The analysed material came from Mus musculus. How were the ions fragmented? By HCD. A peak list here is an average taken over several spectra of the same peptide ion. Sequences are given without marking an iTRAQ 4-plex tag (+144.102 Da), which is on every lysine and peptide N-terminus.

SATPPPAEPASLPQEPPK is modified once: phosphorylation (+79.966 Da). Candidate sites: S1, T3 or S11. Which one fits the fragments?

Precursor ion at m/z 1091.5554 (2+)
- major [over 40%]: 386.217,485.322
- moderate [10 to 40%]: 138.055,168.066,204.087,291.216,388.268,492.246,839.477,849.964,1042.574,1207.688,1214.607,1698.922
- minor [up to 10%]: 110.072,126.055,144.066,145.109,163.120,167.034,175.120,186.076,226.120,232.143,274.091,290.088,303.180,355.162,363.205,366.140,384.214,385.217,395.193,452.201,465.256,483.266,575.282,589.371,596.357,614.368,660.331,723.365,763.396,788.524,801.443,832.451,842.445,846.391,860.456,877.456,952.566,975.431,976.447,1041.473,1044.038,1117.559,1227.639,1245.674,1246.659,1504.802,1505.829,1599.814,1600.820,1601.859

Site assignment: T3 (SAT(+79.97)PPPAEPASLPQEPPK). ion(s): b1 at 232.143 and b2 at 303.180 | fits: T3 | does not fit: S1. y15^2 at 849.964, y10 at 1207.688 and y15 at 1698.922 can be explained by T3 but not by S11.

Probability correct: 99%
Fragment ions: y1 +K 291.216 | y2 +P 388.268 | y3 +P 485.322 | y4 +E 614.368 | y6 +PQ 839.477 | y7 +L 952.566 | y10 +PAS 1207.688 | y13 +PAE 1504.802 | y14 +P 1601.859 | y14^2 801.443 | y15 +P 1698.922 | y15^2 849.964 | b1 +S 232.143 | b2 +A 303.180 | b7 846.391 | b8 +E 975.431 | y4-H2O 596.357 | b3-H3PO4 386.217 | b4-H3PO4 483.266 | b8-H3PO4 877.456 | b12-H3PO4 1245.674 | b15-H3PO4 1599.814 | precursor-H3PO4^2 1042.574 | int. PQ 226.120 | int. PQE 355.162 | int. PPPA 363.205 | int. PPAE 395.193 | int. PPPAE 492.246 | intact tag 145.109 | b8+i 976.447 | b12-H3PO4+i 1246.659 | y13+i 1505.829 | b15-H3PO4+i 1600.820